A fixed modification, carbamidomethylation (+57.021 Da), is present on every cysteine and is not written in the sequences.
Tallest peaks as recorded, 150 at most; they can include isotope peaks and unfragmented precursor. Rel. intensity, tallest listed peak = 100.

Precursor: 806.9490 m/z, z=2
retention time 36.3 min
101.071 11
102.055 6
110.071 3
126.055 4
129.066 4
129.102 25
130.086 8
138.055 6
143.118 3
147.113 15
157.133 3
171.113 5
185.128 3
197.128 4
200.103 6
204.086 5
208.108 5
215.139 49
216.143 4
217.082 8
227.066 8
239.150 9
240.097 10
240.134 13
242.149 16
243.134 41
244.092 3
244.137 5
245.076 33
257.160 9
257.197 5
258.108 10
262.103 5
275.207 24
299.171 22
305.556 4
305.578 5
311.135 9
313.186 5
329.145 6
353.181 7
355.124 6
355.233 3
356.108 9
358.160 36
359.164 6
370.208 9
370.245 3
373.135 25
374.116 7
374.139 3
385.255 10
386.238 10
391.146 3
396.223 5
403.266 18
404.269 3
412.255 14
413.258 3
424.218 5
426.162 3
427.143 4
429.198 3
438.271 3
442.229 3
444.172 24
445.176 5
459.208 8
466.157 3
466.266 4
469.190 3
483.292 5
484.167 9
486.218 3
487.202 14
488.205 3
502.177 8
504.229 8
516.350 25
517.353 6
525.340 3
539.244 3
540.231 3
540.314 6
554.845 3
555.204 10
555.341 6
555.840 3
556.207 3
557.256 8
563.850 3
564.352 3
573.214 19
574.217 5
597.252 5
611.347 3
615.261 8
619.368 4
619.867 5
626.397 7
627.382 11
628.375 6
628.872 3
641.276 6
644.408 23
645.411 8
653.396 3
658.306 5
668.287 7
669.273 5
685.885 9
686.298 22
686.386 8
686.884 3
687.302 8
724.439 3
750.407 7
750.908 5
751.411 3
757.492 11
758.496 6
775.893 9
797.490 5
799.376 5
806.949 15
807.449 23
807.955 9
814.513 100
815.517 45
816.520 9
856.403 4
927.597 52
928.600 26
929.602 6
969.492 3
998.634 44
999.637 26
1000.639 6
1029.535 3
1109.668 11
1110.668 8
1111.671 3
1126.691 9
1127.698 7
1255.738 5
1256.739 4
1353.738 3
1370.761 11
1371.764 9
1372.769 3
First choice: IEDEQAIGIQLQKK (prob. 99%)
PTMs: none | Calculated monoisotopic mass: 1611.8832 Da | Cleavages seen: 13 of 13 | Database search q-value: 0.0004 | Protein match: Myosin-2 (Myh2, G3UW82) | Species: Mus musculus | Neutral mass: 1611.883 Da
Peak identities: 147.113 = y1+ | 275.207 = y2+ | 403.266 = y3+ | 516.350 = y4+ | 644.408 = y5+ | 757.492 = y6+ | 814.513 = y7+ | 927.597 = y8+ | 998.634 = y9+ | 1126.691 = y10+ | 563.850 = y10++ | 1255.738 = y11+ | 628.375 = y11++ | 1370.761 = y12+ | 685.885 = y12++ | 750.407 = y13++ | 243.134 = b2+ | 358.160 = b3+ | 487.202 = b4+ | 615.261 = b5+ | 686.298 = b6+ | 799.376 = b7+ | 856.403 = b8+ | 969.492 = b9+ | 129.102 = y1-H2O+ | 130.086 = y1-NH3+ | 257.197 = y2-H2O+ | 385.255 = y3-H2O+ | 386.238 = y3-NH3+ | 627.382 = y5-NH3+ | 797.490 = y7-NH3+ | 1109.668 = y10-NH3+ | 555.341 = y10-NH3++ | 619.368 = y11-H2O++ | 1353.738 = y12-NH3+ | 469.190 = b4-H2O+ | 597.252 = b5-H2O+ | 668.287 = b6-H2O+ | 669.273 = b6-NH3+ | 215.139 = a2+ | 459.208 = a4+ | 658.306 = a6+ | 806.949 = precursor++ | 143.118 = int(IG-CO) | 157.133 = int(AI-CO) | 171.113 = int(IG) | 185.128 = int(AI) | 200.103 = int(QA) | 217.082 = int(ED-CO) | 227.066 = int(ED-H2O) | 240.097 = int(EQ-H2O) | 242.149 = int(IQ) | 245.076 = int(ED) | 257.160 = int(QK) | 258.108 = int(EQ) | 299.171 = int(GIQ) | 311.135 = int(EQA-H2O) | 313.186 = int(QAI) | 329.145 = int(EQA) | 355.124 = int(DEQ-H2O) | 355.233 = int(IQL) | 356.108 = int(EDE-H2O) | 370.208 = int(QLQ) | 370.245 = int(LQK) | 373.135 = int(DEQ) | 374.116 = int(EDE) | 412.255 = int(IGIQ) | 442.229 = int(EQAI) | 444.172 = int(DEQA) | 483.292 = int(IQLQ) | 502.177 = int(EDEQ) | 101.071 = imm Q | 102.055 = imm E | 216.143 = a2+ iso1 | 244.137 = b2+ iso1 | 359.164 = b3+ iso1 | 374.139 = int(DEQ) iso1 | 404.269 = y3+ iso1 | 413.258 = int(IGIQ) iso1 | 445.176 = int(DEQA) iso1 | 488.205 = b4+ iso1 | 517.353 = y4+ iso1 | 555.840 = y10-NH3++ iso1 | 564.352 = y10++ iso1 | 619.867 = y11-H2O++ iso1 | 628.872 = y11++ iso1 | 645.411 = y5+ iso1 | 686.386 = y12++ iso1 | 686.884 = y12++ iso2 | 687.302 = b6+ iso1 | 750.908 = y13++ iso1 | 751.411 = y13++ iso2 | 758.496 = y6+ iso1 | 807.449 = precursor++ iso1 | 807.955 = precursor++ iso2 | 815.517 = y7+ iso1 | 816.520 = y7+ iso2 | 928.600 = y8+ iso1 | 929.602 = y8+ iso2 | 999.637 = y9+ iso1 | 1000.639 = y9+ iso2 | 1110.668 = y10-NH3+ iso1 | 1111.671 = y10-NH3+ iso2 | 1127.698 = y10+ iso1 | 1256.739 = y11+ iso1 | 1371.764 = y12+ iso1 | 1372.769 = y12+ iso2

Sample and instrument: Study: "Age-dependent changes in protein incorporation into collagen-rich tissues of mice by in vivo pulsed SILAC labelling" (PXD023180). The origin of the sample is Mus musculus. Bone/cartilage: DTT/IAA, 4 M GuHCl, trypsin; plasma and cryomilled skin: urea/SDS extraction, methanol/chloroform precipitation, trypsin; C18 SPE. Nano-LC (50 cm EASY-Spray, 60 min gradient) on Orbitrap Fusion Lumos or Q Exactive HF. Recorded for this sample: treatment: pulsed SILAC heavy lysine diet. Protease used: trypsin. The spectra were recorded with HCD fragmentation.